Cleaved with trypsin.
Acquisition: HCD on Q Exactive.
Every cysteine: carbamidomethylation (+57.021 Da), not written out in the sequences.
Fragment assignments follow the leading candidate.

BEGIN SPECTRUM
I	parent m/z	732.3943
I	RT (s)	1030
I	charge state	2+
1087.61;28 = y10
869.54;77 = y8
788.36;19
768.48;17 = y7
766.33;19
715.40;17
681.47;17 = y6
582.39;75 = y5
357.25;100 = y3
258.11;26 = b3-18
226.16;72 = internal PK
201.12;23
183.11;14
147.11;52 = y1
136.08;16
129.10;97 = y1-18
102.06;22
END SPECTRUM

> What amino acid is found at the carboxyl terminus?
That is lysine (K).

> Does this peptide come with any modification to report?
The answer is no.

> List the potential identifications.
SSTTSMTSVPKPLK [0.99]

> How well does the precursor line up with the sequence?
Referenced to the computed m/z of 732.3923, the error is +2.7 ppm.

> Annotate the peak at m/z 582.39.
Ion y5 is the peak at m/z 582.39: the last 5 residues (PKPLK), charge 1+.

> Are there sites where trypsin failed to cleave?
None.